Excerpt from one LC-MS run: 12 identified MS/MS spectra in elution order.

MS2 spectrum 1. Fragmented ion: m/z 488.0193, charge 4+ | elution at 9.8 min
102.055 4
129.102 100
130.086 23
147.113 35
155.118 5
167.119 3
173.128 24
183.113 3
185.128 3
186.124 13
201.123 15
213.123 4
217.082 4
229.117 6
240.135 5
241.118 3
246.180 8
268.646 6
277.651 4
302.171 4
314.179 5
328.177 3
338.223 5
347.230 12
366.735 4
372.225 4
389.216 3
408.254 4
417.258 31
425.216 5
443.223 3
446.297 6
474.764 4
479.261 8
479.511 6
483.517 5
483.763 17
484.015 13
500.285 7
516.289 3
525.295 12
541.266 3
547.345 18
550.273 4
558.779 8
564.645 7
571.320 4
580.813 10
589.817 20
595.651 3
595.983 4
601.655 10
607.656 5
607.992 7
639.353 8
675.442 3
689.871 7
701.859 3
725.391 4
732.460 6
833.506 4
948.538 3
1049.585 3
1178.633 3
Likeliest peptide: KEGGKATVETDTGKTVTVK
Reliability: firm, 99%
PTMs: none | Calculated monoisotopic mass: 1948.0477 Da
Peak annotations: 102.06 is immonium E; 129.10 is y1-H2O; 130.09 is y1-NH3; 147.11 is y1; 173.13 is TV-CO internal; 183.11 is TV-H2O internal; 186.12 is GK internal; 201.12 is TV internal; 217.08 is TD internal; 229.12 is VE internal; 240.14 is b2-H2O; 241.12 is b2-NH3; 246.18 is y2; 277.65 is b6-NH3++; 302.17 is TVT internal; 314.18 is GGKA internal; 328.18 is b7-NH3++; 338.22 is y6++; 347.23 is y3; 366.74 is y7++; 408.25 is y8-H2O++; 417.26 is y8++; 446.30 is y4; 474.76 is y9++; 483.52 is prec-H2O++++; 483.76 is prec-NH3++++; 484.02 is prec-NH3++++ M+1; 500.29 is b5; 516.29 is y10-H2O++; 525.30 is y10++; 547.35 is y5; 550.27 is b11-NH3++; 558.78 is b11++; 564.65 is y17+++; 571.32 is b6; 580.81 is y11-H2O++; 589.82 is y11++; 601.66 is b18+++; 607.66 is y18+++; 607.99 is y18+++ M+1; 639.35 is y12++; 675.44 is y6; 689.87 is y13++; 701.86 is b14++; 725.39 is y14++; 732.46 is y7; 833.51 is y8; 948.54 is y9; 1049.59 is y10; 1178.63 is y11

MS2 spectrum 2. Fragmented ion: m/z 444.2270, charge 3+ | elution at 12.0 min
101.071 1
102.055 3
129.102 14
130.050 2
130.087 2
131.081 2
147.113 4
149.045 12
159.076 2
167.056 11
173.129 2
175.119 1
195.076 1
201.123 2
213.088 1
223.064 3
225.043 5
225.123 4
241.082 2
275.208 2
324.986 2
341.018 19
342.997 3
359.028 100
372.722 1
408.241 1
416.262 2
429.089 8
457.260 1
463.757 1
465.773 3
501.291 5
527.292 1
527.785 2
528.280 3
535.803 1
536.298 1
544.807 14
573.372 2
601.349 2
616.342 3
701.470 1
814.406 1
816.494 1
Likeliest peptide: EEQEAKAELQR
Reliability: good, 90%
PTMs: none | Calculated monoisotopic mass: 1329.6525 Da
Peak annotations: 101.07 is immonium Q; 102.06 is a1; 175.12 is y1; 241.08 is b2-H2O; 372.72 is y6++; 408.24 is y7++; 416.26 is y3; 463.76 is y8-H2O++; 527.29 is y4-H2O; 527.79 is y9-H2O++; 528.28 is y4-NH3; 616.34 is y5

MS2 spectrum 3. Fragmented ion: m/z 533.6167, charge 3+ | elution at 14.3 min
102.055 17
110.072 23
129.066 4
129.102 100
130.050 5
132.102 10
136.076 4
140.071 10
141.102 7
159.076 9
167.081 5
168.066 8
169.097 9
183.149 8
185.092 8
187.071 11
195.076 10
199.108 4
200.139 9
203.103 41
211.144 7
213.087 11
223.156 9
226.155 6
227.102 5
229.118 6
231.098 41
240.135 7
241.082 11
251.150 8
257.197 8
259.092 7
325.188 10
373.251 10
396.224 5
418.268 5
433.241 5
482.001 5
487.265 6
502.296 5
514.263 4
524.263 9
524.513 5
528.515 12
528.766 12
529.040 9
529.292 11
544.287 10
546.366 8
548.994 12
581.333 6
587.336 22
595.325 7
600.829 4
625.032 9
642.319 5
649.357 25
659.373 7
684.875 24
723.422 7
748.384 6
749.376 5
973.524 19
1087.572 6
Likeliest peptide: TEAPLNPKANREKM
Reliability: good, 90%
PTMs: none | Calculated monoisotopic mass: 1597.8246 Da
Peak annotations: 102.06 is immonium E; 203.10 is a2; 213.09 is b2-H2O; 231.10 is b2; 325.19 is PLN internal; 396.22 is APLN internal; 433.24 is y11+++; 487.27 is y8++; 544.29 is y9++; 600.83 is y10++; 649.36 is y11++; 684.88 is y12++; 748.38 is y6; 973.52 is y8; 1087.57 is y9

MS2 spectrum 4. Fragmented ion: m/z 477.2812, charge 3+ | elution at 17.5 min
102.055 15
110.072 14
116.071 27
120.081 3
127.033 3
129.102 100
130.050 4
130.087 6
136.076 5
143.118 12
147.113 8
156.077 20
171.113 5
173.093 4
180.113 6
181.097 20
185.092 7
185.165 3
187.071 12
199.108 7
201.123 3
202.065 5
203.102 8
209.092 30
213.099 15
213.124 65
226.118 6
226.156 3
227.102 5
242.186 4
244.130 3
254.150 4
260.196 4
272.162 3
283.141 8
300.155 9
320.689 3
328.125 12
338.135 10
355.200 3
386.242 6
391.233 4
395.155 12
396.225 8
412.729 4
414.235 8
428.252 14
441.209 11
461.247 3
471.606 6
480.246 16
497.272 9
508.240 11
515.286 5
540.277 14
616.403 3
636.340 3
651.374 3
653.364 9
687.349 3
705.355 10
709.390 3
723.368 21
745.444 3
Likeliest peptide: KADKEIEDLKIK
Reliability: good, 90%
PTMs: none | Calculated monoisotopic mass: 1428.8188 Da
Peak annotations: 102.06 is immonium E; 129.10 is y1-H2O; 130.09 is y1-NH3; 147.11 is y1; 242.19 is y2-H2O; 260.20 is y2; 471.61 is prec-NH3+++; 616.40 is y5; 651.37 is y11++; 745.44 is y6

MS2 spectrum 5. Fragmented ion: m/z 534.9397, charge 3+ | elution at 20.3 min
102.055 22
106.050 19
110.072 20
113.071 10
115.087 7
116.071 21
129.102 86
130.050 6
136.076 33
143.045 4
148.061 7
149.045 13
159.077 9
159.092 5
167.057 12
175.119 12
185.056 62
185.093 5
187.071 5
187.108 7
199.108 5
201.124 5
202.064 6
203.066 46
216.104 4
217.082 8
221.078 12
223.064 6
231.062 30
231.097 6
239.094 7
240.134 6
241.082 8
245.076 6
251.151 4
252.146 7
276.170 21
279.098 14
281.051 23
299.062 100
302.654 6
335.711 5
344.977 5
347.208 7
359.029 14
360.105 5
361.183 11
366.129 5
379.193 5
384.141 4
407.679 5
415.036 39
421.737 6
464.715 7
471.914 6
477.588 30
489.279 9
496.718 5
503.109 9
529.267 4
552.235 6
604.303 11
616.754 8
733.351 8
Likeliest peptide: GDWRKNIEDKADR
Reliability: good, 90%
PTMs: none | Calculated monoisotopic mass: 1601.7910 Da
Peak annotations: 102.06 is immonium E; 159.09 is immonium W; 175.12 is y1; 302.65 is y5++; 361.18 is y3; 379.19 is b6++; 477.59 is y11+++; 489.28 is y4; 529.27 is prec-NH3+++; 604.30 is y5; 733.35 is y6

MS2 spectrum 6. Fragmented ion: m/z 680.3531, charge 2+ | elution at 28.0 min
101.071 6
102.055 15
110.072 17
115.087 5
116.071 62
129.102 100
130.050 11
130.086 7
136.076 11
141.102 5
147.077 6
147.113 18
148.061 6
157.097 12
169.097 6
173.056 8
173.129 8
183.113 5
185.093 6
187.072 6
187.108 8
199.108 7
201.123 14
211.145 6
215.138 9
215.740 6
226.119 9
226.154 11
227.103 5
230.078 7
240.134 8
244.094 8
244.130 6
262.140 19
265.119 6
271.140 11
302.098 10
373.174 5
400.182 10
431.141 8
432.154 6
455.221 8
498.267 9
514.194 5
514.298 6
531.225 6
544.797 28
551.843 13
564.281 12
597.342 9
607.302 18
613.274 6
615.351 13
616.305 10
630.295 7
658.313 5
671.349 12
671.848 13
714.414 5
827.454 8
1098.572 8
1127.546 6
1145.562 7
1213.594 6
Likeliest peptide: VGDWRKNIEDK
Reliability: good, 90%
PTMs: none | Calculated monoisotopic mass: 1358.6943 Da
Peak annotations: 102.06 is immonium E; 129.10 is a2; 130.09 is y1-NH3; 147.11 is y1; 157.10 is b2; 244.13 is a3; 262.14 is y2; 373.17 is y3-H2O; 544.80 is y8++; 607.30 is b10++; 671.35 is prec-H2O++; 671.85 is prec-NH3++; 1098.57 is b9; 1213.59 is b10

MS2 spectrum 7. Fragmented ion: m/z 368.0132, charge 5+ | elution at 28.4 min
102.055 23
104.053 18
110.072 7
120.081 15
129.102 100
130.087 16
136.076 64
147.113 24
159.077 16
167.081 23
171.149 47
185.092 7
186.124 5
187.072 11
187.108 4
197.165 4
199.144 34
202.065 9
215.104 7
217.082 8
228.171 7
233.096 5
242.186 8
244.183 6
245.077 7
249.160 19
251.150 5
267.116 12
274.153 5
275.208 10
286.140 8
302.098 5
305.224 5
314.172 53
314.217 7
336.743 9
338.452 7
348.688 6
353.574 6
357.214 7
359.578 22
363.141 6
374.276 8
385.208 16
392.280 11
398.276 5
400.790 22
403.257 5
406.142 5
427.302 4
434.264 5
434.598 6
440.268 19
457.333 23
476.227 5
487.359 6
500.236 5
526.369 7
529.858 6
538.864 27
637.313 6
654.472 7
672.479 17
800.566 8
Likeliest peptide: VVDADEMYLKGKLVKK
Reliability: firm, 99%
PTMs: none | Calculated monoisotopic mass: 1835.0227 Da
Peak annotations: 102.06 is immonium E; 104.05 is immonium M; 129.10 is y1-H2O; 130.09 is y1-NH3; 136.08 is immonium Y; 147.11 is y1; 159.08 is DA-CO internal; 171.15 is a2; 186.12 is KG internal; 187.07 is DA internal; 187.11 is VD-CO internal; 199.14 is b2; 215.10 is VD internal; 217.08 is DE-CO internal; 228.17 is VK internal; 242.19 is LK internal; 244.18 is y4++; 245.08 is DE internal; 275.21 is y2; 286.14 is VDA internal; 302.10 is DAD internal; 305.22 is y8+++; 314.17 is b3; 314.22 is KGK internal; 336.74 is y6++; 357.21 is a4; 359.58 is y9+++; 374.28 is y3; 385.21 is b4; 392.28 is y7-NH3++; 398.28 is GKLV internal; 400.79 is y7++; 403.26 is y10+++; 427.30 is LKGK internal; 457.33 is y8++; 487.36 is y4; 500.24 is b5; 538.86 is y9++; 672.48 is y6; 800.57 is y7

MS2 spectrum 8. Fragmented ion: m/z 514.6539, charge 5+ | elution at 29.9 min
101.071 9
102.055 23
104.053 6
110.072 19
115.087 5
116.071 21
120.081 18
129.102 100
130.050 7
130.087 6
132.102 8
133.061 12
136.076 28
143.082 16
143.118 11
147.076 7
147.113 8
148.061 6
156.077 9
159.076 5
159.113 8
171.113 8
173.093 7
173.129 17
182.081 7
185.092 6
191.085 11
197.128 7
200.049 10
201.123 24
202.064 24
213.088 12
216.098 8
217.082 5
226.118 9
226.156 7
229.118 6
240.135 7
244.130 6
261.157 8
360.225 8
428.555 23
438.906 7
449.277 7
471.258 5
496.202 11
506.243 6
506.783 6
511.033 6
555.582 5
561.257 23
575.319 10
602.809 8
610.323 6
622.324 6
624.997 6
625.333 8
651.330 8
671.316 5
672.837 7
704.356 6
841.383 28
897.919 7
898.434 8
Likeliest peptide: KVQHEMEEAQERADIAESQVNK
Reliability: good, 90%
PTMs: none | Calculated monoisotopic mass: 2568.2238 Da
Peak annotations: 101.07 is immonium Q; 102.06 is immonium E; 104.05 is immonium M; 110.07 is immonium H; 129.10 is y1-H2O; 130.09 is y1-NH3; 147.11 is y1; 244.13 is y2-NH3; 261.16 is y2; 360.23 is y3; 471.26 is y4-NH3; 561.26 is b14+++; 575.32 is y5; 622.32 is b5; 704.36 is y6; 841.38 is b14++; 897.92 is b15++

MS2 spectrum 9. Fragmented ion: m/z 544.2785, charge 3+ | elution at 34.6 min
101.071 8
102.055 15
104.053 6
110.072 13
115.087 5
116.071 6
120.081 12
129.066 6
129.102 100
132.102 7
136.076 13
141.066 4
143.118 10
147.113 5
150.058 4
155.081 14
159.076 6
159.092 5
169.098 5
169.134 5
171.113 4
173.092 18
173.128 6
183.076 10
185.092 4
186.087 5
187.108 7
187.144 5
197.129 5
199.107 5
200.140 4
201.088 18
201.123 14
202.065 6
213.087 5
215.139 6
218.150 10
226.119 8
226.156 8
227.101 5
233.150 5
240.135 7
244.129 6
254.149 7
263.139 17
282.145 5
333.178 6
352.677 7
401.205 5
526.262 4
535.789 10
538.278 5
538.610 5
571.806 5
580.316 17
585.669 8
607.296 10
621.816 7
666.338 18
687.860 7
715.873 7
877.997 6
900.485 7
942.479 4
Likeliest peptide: EAVGDWRKNIEDKA
Reliability: good, 90%
PTMs: none | Calculated monoisotopic mass: 1629.8111 Da
Peak annotations: 102.06 is a1; 159.09 is immonium W; 173.09 is a2; 183.08 is b2-H2O; 200.14 is y2-H2O; 201.09 is b2; 201.12 is y2-NH3; 218.15 is y2; 282.15 is b3-H2O; 333.18 is y3; 538.28 is prec-H2O+++; 538.61 is prec-H2O+++ M+1; 571.81 is y9-NH3++; 580.32 is y9++; 666.34 is y11++; 715.87 is y12++; 942.48 is b8

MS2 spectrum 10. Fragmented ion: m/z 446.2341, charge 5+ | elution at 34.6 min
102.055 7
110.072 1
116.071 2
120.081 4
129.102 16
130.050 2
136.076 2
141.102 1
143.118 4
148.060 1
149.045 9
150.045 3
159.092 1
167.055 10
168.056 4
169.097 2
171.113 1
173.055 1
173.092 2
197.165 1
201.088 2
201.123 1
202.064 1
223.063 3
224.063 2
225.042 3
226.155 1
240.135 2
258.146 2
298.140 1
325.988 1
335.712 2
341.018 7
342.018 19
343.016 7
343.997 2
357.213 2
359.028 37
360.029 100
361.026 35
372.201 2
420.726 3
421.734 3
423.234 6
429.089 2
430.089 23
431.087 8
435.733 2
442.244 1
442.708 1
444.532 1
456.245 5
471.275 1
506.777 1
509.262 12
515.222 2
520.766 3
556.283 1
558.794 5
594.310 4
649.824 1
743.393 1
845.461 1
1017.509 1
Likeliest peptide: KEVKEEPAEAVGDWRKNIE
Reliability: good, 90%
PTMs: none | Calculated monoisotopic mass: 2226.1281 Da
Peak annotations: 102.06 is immonium E; 130.05 is y1-H2O; 148.06 is y1; 159.09 is immonium W; 240.14 is b2-H2O; 258.15 is b2; 357.21 is b3; 372.20 is b6++; 420.73 is b7++; 423.23 is y6++; 456.25 is b8++; 509.26 is y8++; 520.77 is b9++; 556.28 is b10++; 558.79 is y9++; 594.31 is y10++; 649.82 is y11-H2O++; 743.39 is b6; 845.46 is y6; 1017.51 is y8

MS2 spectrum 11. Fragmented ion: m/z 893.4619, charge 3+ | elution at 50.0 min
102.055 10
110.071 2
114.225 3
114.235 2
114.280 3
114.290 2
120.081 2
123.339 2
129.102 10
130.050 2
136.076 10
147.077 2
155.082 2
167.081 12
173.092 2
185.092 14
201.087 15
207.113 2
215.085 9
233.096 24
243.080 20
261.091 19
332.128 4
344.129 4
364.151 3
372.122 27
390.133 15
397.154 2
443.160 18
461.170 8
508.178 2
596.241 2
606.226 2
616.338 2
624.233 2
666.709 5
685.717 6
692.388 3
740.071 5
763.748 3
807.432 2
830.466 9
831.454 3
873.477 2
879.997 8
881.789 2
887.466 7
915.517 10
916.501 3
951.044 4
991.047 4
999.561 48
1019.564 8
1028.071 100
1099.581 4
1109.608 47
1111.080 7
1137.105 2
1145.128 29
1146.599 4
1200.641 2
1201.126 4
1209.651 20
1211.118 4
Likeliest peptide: EMEAYGPAAVYLRKPEKERIEAQ
Reliability: firm, 99%
PTMs: none | Calculated monoisotopic mass: 2677.3534 Da
Peak annotations: 102.06 is a1; 130.05 is y1-NH3; 136.08 is immonium Y; 147.08 is y1; 155.08 is GP internal; 201.09 is y2-NH3; 233.10 is a2; 243.08 is b2-H2O; 261.09 is b2; 332.13 is MEA internal; 364.15 is EAY internal; 372.12 is b3-H2O; 390.13 is b3; 443.16 is b4-H2O; 461.17 is b4; 596.24 is a5; 606.23 is b5-H2O; 616.34 is y5; 624.23 is b5; 692.39 is y11++; 763.75 is y20+++; 830.47 is y13++; 873.48 is y7; 880.00 is y14++; 887.47 is prec-H2O+++; 915.52 is y15++; 951.04 is y16++; 991.05 is y17-NH3++; 999.56 is y17++; 1019.56 is y18-NH3++; 1028.07 is y18++; 1099.58 is y9; 1109.61 is y19++; 1145.13 is y20++; 1200.64 is y21-H2O++; 1201.13 is y21-NH3++; 1209.65 is y21++

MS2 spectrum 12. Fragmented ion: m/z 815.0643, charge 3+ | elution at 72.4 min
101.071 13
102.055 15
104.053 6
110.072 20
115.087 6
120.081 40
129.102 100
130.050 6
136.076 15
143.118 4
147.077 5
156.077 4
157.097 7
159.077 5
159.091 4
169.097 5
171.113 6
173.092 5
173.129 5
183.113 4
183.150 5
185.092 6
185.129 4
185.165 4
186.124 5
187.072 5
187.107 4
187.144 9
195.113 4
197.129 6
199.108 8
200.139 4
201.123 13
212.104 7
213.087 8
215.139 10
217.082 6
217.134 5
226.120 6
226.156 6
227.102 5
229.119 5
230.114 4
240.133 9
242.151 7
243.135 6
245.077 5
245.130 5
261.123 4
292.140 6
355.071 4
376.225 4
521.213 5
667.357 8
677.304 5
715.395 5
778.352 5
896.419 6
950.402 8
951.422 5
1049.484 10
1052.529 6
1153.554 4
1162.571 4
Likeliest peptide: TPSGYTLDDVIQTGVDNPGHPFI
Reliability: good, 90%
PTMs: none | Calculated monoisotopic mass: 2442.1703 Da
Peak annotations: 101.07 is immonium Q; 110.07 is immonium H; 120.08 is immonium F; 136.08 is immonium Y; 171.11 is a2; 199.11 is b2; 292.14 is PGH internal; 376.23 is y3; 667.36 is y6; 896.42 is y8; 950.40 is b9; 1049.48 is b10; 1052.53 is y10; 1153.55 is y11; 1162.57 is b11

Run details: The sample analysed here came from Siniperca chuatsi. The study profiles the peptidome of Chouguiyu, a traditional fermented mandarin fish, after 0, 4 and 8 days of fermentation, with three samples per time point. It aims to identify ACE inhibitory peptides, their precursor proteins, and the microbes whose proteases may form them. Experimental condition: material: fermented fish (Chouguiyu); treatment: spontaneous fermentation; time: 8 days fermentation; extract: peptide extract (0.01 M HCl, ethanol deproteinised). Digestion protocol: none (no protease). Instrument = Q Exactive HF; fragmentation = HCD.